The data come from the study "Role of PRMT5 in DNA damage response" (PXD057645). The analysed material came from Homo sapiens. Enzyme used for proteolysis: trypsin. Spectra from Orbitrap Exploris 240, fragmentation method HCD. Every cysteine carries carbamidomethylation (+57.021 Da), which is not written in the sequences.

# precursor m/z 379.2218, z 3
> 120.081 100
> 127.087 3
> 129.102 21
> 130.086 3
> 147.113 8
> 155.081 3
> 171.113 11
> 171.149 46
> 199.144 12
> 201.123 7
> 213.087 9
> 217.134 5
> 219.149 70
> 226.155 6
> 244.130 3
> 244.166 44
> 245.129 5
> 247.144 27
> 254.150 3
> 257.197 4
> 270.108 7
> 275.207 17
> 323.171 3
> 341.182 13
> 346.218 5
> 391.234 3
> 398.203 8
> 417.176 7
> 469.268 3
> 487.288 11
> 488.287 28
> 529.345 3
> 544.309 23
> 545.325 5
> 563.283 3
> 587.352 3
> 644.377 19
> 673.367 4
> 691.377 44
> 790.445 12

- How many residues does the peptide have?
  It has 10 residues.

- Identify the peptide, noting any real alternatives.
  VVFVFGPDKK
Chance of being right: 0.99
Other candidates: none

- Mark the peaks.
  120.081 immonium F | 127.087 internal GP-CO | 129.102 y1-H2O | 130.086 y1-NH3 | 147.113 y1 | 155.081 internal GP | 171.149 a2 | 199.144 b2 | 213.087 internal PD | 219.149 internal VF-CO | 244.130 internal DK | 247.144 internal VF | 257.197 y2-H2O | 270.108 internal GPD | 275.207 y2 | 341.182 internal PDK | 398.203 internal GPDK | 417.176 internal FGPD | 487.288 y4 | 544.309 y5 | 673.367 y6-H2O | 691.377 y6 | 790.445 y7

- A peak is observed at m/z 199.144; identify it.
  For m/z 199.144, the assignment is b2: the first 2 residues (VV), charge 1+.

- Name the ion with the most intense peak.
  m/z 120.081 is assigned as immonium F, that is, the immonium ion of phenylalanine.

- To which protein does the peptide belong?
  Peroxiredoxin-6 (PRDX6, P30041), residues 133 to 142.

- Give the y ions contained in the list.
  y1, y2, y4, y5, y6 and y7.